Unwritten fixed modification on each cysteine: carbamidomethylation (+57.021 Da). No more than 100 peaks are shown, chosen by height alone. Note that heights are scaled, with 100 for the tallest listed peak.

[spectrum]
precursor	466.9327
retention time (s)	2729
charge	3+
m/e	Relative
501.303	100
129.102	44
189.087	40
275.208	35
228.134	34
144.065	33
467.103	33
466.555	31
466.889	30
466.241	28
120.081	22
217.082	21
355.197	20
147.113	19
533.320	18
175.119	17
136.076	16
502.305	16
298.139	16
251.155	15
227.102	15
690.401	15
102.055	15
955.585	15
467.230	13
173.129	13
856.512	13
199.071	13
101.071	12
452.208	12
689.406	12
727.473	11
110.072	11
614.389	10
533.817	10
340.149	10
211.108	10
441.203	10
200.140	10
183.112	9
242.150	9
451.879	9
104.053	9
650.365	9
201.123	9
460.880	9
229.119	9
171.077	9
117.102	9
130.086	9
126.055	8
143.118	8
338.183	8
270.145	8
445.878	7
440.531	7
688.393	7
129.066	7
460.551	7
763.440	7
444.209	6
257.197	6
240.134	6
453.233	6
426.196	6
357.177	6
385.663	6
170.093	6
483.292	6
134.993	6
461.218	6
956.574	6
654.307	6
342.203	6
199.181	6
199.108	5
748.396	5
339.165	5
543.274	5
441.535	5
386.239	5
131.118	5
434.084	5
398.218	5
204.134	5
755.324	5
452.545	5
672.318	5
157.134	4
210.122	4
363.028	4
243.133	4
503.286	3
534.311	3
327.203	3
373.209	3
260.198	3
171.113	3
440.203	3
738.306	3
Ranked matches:
1. DTVQVELIPEKK 0.99
PTMs: none | Elemental formula: C62H107N15O21 | Mass error: -0.2 ppm | Intensity explained: 44% | Taxon: Homo sapiens
Assigned peaks: 147.113 = y1 | 275.208 = y2 | 501.303 = y4 | 251.155 = y4^2 | 614.389 = y5 | 727.473 = y6 | 856.512 = y7 | 955.585 = y8 | 217.082 = b2 | 444.209 = b4 | 543.274 = b5 | 672.318 = b6 | 129.102 = y1-H2O | 130.086 = y1-NH3 | 257.197 = y2-H2O | 386.239 = y3-H2O | 483.292 = y4-H2O | 242.150 = y4-H2O^2 | 533.320 = y9-H2O^2 | 199.071 = b2-H2O | 298.139 = b3-H2O | 426.196 = b4-H2O | 654.307 = b6-H2O | 189.087 = a2 | 327.203 = int(VQV) | 339.165 = int(QVE-H2O) | 342.203 = int(VEL) | 355.197 = int(PEK) | 357.177 = int(QVE) | 101.071 = Imm-Q | 102.055 = Imm-E | 502.305 = y4 M+1 | 533.817 = y9-H2O^2 M+1

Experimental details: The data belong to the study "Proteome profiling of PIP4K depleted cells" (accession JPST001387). The sample is from Homo sapiens. The sample: strain: U2OS; material: cells. Digestion was done with trypsin. Instrument: Q Exactive.